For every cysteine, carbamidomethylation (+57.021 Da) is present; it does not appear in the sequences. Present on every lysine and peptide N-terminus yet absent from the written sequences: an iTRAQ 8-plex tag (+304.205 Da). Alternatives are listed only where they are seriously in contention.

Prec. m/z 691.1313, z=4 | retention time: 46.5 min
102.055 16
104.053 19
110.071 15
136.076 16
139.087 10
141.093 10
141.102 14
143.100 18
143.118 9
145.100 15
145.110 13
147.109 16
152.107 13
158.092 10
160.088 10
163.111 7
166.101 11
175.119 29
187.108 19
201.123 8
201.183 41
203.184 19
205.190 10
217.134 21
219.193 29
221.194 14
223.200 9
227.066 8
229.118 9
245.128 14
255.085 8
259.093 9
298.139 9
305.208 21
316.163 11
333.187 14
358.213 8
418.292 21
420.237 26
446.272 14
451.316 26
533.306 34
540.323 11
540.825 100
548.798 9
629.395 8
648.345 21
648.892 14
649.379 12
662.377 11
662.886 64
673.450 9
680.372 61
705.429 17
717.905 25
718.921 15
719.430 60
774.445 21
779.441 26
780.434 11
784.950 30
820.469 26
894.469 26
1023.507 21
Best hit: DIDKPFLMAVEDVFSITGR (firm)
Modified residues: only the fixed ones
Elemental formula: C111[13C]14H201N29[15N]2O36S
Mass error: -0.7 ppm
Intensity explained: 53%
Bond coverage: 15 of 18
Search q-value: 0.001
Organism: Microcystis aeruginosa
Order taken from the database: I2-D3, P5-F6, T17-G18
Peak identities: b4 2+ = 540.825, b6 2+ = 662.886, y6 = 680.372, b7 2+ = 719.430, y5 = 533.306, b8 2+ = 784.950, y1 = 175.119, b9 2+ = 820.469, b1 = 420.237, y7 = 779.441, y8 = 894.469, int PF-CO = 217.134, y9 = 1023.507, b3 = 648.345, M immonium = 104.053, E immonium = 102.055, y4 = 446.272, int PF = 245.128, y3 = 333.187, y3-NH3 = 316.163, y1-NH3 = 158.092, int ID = 229.118, int SI = 201.123, int PFL = 358.213

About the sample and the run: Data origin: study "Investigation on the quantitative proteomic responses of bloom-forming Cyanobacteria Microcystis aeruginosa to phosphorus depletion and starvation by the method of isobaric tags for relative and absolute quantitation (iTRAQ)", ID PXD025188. Sample from Microcystis aeruginosa. The enzyme used for digestion was trypsin. The fragmentation method was HCD, and the measurements were made on Q Exactive HF.